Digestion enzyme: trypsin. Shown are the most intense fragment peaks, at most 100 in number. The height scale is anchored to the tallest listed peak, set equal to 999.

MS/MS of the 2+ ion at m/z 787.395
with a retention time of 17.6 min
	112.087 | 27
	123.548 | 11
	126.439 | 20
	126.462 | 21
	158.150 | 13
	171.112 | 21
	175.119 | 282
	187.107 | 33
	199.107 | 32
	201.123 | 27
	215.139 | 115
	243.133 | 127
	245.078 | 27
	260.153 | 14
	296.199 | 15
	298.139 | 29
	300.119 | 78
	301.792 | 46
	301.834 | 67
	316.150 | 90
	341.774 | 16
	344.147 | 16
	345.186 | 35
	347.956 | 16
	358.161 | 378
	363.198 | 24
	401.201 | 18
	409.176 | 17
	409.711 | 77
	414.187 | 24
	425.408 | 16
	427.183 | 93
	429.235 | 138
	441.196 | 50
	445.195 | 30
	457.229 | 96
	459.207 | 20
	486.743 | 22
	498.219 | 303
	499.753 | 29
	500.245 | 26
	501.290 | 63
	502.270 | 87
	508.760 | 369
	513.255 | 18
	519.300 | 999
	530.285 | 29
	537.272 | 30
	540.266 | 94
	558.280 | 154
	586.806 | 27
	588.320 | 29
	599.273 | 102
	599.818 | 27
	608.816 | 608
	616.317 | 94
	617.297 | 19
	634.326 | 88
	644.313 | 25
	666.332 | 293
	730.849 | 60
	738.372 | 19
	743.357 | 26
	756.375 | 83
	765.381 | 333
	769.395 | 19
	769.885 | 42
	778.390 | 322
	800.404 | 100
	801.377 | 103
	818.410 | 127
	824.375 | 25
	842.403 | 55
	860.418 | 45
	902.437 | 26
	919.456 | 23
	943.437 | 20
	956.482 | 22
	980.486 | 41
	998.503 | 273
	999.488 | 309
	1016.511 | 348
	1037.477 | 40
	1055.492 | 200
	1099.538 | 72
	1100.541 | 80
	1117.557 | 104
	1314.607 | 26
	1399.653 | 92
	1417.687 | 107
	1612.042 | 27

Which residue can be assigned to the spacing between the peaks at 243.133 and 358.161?
A gap of 115.028 fits aspartate (D), residue mass 115.027.

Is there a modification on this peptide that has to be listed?
No, none.

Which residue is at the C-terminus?
R, arginine.

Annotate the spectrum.
112.087 imm(R-NH3), 171.112 int(TP-CO), 175.119 y(1), 199.107 int(TP), 201.123 int(VT), 215.139 a(2), 243.133 b(2), 245.078 int(ED), 298.139 int(DVT-H2O), 300.119 int(PSD), 316.150 int(DVT), 344.147 int(EDV), 345.186 int(STR), 358.161 b(3), 409.711 y(7)^2, 429.235 a(4), 445.195 int(EDVT), 457.229 b(4), 498.219 int(PTPSD), 499.753 y(9)-H2O^2, 500.245 y(9)-NH3^2, 501.290 y(4)-H2O, 502.270 y(4)-NH3, 508.760 y(9)^2, 519.300 y(4), 530.285 a(5), 540.266 b(5)-H2O, 558.280 b(5), 599.818 y(11)-H2O^2, 608.816 y(11)^2, 616.317 y(5)-H2O, 617.297 y(5)-NH3, 634.326 y(5), 666.332 y(12)^2, 730.849 y(13)^2, 738.372 b(7)-H2O, 756.375 b(7), 778.390 prec-H2O^2, 800.404 y(7)-H2O, 801.377 y(7)-NH3, 818.410 y(7), 902.437 y(8)-NH3, 919.456 y(8), 998.503 y(9)-H2O, 999.488 y(9)-NH3, 1016.511 y(9), 1037.477 b(10)-H2O, 1055.492 b(10), 1099.538 y(10)-H2O, 1100.541 y(10)-NH3, 1117.557 y(10)

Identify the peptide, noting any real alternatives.
* IEDVTPTPSDSTRR: 0.99

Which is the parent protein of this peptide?
40S ribosomal protein S14 (SMACR_02109, A0A8S8ZK84), residues 128 to 141.